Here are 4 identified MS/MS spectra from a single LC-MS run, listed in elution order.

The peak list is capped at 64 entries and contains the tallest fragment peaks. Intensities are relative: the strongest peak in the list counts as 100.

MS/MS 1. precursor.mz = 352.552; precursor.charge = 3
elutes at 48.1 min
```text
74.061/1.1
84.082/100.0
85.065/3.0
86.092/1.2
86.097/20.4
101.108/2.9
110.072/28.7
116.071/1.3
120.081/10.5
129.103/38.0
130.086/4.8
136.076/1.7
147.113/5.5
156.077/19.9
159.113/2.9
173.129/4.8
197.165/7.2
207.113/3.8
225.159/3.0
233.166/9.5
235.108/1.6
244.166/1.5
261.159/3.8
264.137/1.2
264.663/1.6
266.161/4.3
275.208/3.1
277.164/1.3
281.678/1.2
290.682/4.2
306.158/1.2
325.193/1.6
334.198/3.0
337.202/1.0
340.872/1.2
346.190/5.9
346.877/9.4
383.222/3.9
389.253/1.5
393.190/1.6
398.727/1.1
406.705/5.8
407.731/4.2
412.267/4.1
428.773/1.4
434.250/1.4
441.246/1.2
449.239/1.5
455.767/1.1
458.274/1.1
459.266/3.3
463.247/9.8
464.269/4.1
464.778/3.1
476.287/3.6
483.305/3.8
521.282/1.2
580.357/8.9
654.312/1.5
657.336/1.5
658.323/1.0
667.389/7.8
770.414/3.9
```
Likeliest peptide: KLFSPAHKK
Est. probability: 0.99
Could also be: nothing close
Matched intensity: 70%
Measured neutral mass: 1054.634 Da
Labelled peaks: y1^2 74.061, Imm-K-17 84.082, Imm-L/I 86.097, a1 101.108, Imm-H 110.072, Imm-F 120.081, y1-18 129.103, y1-17 130.086, y1 147.113, b2-17 225.159, y2 275.208, y5^2 290.682, int PAH 306.158, y6-18^2 325.193, y6^2 334.198, prec-17^3 346.877, b3 389.253, int SPAH 393.190, y7-18^2 398.727, y7^2 407.731, y3 412.267, int PAHK 434.250, b4-18 458.274, y8^2 464.269, b4 476.287, y4 483.305, y5 580.357, y6 667.389

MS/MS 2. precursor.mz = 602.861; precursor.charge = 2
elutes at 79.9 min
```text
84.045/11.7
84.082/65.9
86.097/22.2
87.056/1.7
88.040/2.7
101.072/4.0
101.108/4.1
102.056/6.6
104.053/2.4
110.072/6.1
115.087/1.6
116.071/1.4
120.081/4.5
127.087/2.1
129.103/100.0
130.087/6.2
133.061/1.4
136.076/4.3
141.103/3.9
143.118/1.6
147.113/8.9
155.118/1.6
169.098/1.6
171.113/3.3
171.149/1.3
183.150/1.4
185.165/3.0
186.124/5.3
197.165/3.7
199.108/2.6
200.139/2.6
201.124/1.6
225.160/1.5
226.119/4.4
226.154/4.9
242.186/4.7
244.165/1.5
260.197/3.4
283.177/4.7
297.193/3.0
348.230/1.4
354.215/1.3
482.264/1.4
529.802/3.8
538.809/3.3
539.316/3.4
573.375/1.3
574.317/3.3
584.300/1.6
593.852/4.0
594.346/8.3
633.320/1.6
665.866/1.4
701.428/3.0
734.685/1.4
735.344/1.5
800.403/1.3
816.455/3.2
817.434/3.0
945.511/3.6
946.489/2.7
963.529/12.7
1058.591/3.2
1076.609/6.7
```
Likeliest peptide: KLFDQANKLK
Est. probability: 0.99
Could also be: nothing close
Matched intensity: 77%
Measured neutral mass: 1203.707 Da
Labelled peaks: Imm-Q-17 84.045, Imm-K-17 84.082, Imm-L/I 86.097, Imm-N 87.056, Imm-D 88.040, Imm-Q 101.072, a1 101.108, Imm-F 120.081, y1-18 129.103, y1-17 130.087, y1 147.113, b2-17 225.160, b2 242.186, y2 260.197, y8^2 482.264, b9^2 529.802, y9^2 538.809, y9^2 13C 539.316, y5 573.375, prec-18^2 593.852, prec-17^2 594.346, y6 701.428, b7-17 800.403, y7 816.455, b7 817.434, b8 945.511, y8-17 946.489, y8 963.529, b9 1058.591, y9 1076.609

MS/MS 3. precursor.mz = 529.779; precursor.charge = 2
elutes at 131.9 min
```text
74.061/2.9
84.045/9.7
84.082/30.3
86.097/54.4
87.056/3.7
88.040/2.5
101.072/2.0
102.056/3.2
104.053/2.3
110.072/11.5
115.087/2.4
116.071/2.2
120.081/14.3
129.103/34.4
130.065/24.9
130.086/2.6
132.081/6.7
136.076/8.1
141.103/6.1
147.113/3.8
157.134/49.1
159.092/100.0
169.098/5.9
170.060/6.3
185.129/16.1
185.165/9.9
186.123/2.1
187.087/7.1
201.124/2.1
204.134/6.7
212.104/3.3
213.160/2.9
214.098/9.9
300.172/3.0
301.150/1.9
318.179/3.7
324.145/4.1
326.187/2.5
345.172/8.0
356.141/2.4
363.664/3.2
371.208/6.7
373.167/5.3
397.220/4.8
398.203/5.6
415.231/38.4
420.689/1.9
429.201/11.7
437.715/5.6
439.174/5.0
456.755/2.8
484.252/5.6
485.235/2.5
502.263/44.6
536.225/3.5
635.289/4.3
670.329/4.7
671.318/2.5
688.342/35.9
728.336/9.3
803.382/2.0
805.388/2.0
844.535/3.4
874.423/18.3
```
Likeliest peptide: ALWWSPNGK
Est. probability: 0.99
Could also be: nothing close
Matched intensity: 73%
Measured neutral mass: 1057.543 Da
Labelled peaks: Imm-K-17 84.082, Imm-L/I 86.097, Imm-N 87.056, y1-18 129.103, y1-17 130.086, y1 147.113, a2 157.134, Imm-W 159.092, b2 185.129, y2-18 186.123, y2 204.134, int PN 212.104, int LW 300.172, y3-17 301.150, y3 318.179, int WW-28 345.172, b3 371.208, int WW 373.167, y4-18 397.220, y4-17 398.203, y4 415.231, y7-17^2 429.201, y7^2 437.715, y5-18 484.252, y5-17 485.235, y5 502.263, y6-18 670.329, y6-17 671.318, y6 688.342, y7 874.423

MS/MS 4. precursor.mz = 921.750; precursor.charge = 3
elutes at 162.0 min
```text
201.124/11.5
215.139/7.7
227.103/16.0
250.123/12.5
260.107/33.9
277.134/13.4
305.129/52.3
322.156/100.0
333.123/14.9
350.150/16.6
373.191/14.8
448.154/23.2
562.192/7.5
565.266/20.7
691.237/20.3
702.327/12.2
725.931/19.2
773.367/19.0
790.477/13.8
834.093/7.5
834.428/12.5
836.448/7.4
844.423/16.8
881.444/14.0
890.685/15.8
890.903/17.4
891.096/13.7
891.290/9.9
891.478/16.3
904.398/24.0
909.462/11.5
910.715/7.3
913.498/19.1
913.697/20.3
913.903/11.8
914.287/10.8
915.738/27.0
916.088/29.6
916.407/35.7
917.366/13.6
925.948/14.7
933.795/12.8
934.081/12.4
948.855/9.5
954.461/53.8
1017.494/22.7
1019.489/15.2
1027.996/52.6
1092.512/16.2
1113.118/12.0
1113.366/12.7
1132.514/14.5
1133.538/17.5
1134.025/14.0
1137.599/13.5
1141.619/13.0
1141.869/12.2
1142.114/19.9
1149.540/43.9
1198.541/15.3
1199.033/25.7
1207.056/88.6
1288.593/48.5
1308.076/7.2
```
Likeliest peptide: WYDNEFGYSNRVVDLMAHMASKE selected as M+1
Est. probability: 0.90
Could also be: nothing close
Matched intensity: 51%
Measured neutral mass: 2762.228 Da (M+1 peak)
Labelled peaks: a2 322.156, b2 350.150, b4-17 562.192, y5 565.266, b5-17 691.237, y6 702.327, y7 773.367, y15^2 844.423, y8 904.398, prec-17^3 915.738, y16^2 925.948, y17^2 954.461, y9 1017.494, y18-17^2 1019.489, y18^2 1027.996, y19^2 1092.512, y10 1132.514, y20^2 1149.540, y21-17^2 1198.541, y21-17^2 13C 1199.033, y21^2 1207.056, y22^2 1288.593, b22^2 1308.076

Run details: The origin of the sample is Homo sapiens. Sample details: material: glioblastoma cell line cells. The data were collected using HCD fragmentation.